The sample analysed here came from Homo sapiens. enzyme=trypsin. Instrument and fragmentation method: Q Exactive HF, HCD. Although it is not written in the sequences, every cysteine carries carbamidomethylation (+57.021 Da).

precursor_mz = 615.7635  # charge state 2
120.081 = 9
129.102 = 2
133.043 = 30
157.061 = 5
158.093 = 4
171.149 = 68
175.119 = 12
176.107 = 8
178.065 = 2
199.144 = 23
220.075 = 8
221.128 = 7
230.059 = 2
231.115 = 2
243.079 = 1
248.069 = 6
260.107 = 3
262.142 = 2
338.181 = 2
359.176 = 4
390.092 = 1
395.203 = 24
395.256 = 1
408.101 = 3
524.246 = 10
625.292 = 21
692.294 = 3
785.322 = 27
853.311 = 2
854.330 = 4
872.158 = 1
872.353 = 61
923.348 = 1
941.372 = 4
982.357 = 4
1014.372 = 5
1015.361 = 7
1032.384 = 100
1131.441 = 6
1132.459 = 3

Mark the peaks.
- y1+ +R, 175.119
- y2+ +Y, 338.181
- y3+ +G, 395.203
- y4+ +E, 524.246
- y5+ +T, 625.292
- y6+ +C, 785.322
- y7+ +S, 872.353
- y8+ +C, 1032.384
- b2+ +VV, 199.144
- b3+ +C, 359.176
- y1-NH3+, 158.093
- y8-H2O+, 1014.372
- y8-NH3+, 1015.361
- a2+, 171.149
- internal CS-CO, 220.075
- internal CS-H2O, 230.059
- internal CS, 248.069
- internal VC, 260.107
- internal CSC-H2O, 390.092
- internal CSC, 408.101
- imm(C(cam)), 133.043

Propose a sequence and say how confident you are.
VVCSCTEGYR
P(correct): 99%